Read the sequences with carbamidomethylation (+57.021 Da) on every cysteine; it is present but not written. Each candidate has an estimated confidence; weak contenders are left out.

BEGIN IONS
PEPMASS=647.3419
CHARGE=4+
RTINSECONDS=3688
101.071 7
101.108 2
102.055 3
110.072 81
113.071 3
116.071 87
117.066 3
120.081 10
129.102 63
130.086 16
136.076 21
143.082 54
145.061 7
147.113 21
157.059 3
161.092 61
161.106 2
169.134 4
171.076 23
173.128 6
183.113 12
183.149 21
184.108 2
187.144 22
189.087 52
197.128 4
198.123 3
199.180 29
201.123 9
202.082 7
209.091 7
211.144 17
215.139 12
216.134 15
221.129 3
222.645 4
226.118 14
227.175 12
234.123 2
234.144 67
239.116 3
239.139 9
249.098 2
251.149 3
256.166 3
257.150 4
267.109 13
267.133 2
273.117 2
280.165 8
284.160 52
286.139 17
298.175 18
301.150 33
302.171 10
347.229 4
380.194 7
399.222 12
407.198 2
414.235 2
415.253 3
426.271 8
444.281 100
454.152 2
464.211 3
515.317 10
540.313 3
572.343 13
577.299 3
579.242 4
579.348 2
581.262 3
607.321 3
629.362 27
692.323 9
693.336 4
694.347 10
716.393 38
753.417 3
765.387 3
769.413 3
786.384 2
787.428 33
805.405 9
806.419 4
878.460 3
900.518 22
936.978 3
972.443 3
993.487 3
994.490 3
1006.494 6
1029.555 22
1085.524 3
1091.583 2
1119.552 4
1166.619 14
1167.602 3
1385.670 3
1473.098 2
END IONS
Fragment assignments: no assignments
Putative peptide: no reliable match

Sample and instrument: Peptides were produced with trypsin as the protease. The measurements used Q Exactive as the mass spectrometer and HCD for fragmentation.